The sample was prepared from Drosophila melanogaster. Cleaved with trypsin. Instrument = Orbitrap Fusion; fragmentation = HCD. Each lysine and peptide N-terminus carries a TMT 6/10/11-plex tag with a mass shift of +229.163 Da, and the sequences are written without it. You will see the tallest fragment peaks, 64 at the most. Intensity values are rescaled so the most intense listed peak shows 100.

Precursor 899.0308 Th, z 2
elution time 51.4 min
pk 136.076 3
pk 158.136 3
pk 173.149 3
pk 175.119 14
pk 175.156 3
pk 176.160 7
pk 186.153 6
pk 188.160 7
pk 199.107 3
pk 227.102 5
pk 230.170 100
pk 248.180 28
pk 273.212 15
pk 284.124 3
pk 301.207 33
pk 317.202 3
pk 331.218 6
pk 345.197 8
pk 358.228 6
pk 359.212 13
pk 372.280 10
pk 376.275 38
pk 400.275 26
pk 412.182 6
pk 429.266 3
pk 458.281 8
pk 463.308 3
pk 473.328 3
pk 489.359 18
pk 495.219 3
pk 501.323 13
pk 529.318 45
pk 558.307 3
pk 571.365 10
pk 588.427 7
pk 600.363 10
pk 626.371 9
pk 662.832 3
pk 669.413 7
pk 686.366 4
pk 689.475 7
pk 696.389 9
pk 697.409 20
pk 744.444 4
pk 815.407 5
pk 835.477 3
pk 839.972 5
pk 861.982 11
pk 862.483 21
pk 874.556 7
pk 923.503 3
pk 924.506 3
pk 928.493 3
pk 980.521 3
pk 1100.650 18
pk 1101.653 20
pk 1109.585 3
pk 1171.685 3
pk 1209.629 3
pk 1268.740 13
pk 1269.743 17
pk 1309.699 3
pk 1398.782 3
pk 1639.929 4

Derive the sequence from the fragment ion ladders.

Precursor at m/z 899.0308 and 2+, hence neutral mass 1796.047 Da.

Stepping through the y ions from the C-terminus, beginning from water plus a proton (19.018):
y1 376.275: +357.257 = K(+229.16)
y2 489.359: +113.084 = L/I
y3 588.427: +99.068 = V
y4 689.475: +101.048 = T
y6 874.556: +185.081 = possibly A + N, or G + Q (order not shown)
y8 1100.650: +226.094 = possibly E + P (order not shown)
y9 1171.685: +71.035 = A
y10 1268.740: +97.055 = P
Mass difference, last y ion to MH+: 528.31 = possibly L/I + W, after taking off the terminal +229.16 (order not shown)

Reading the b ions from the N-terminus, with a proton (1.007) as the start:
b1 301.207: +300.200 = A with the terminal +229.16
b2 400.275: +99.068 = V
b3 529.318: +129.043 = E
b4 626.371: +97.053 = P
b5 697.409: +71.038 = A
b7 923.503: +226.094 = possibly E + P (order not shown)
b8 980.521: +57.018 = G
b10 1209.629: +229.108 = possibly Q + T (order not shown)
Last b -> MH+ - H2O (whole peptide): 569.41 = an open gap

Given the precursor mass, the b ion at 980.521 and the y ion at 689.475 break bonds that are 128.07 apart: Q

These steps get as far as AVEPA[226.094 Da]GQTVLK, leaving the gaps open. L = Leu or Ile.

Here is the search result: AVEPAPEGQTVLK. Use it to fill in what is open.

226.094 = PE (calculated 226.095)
Peptide mass: 1796.045 Da (calculated).

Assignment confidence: confident
Assignments:
199.107 internal EP-CO
227.102 internal EP
230.170 intact tag
273.212 a(1)+
284.124 internal PEG
301.207 b(1)+
372.280 a(2)+
376.275 y(1)+
400.275 b(2)+
412.182 internal PEGQ
429.266 y(6)-NH3++
489.359 y(2)+
501.323 a(3)+
529.318 b(3)+
588.427 y(3)+
626.371 b(4)+
669.413 a(5)+
689.475 y(4)+
697.409 b(5)+
874.556 y(6)+
923.503 b(7)+
924.506 b(7)+ isotope
980.521 b(8)+
1100.650 y(8)+
1101.653 y(8)+ isotope
1171.685 y(9)+
1209.629 b(10)+
1268.740 y(10)+
1269.743 y(10)+ isotope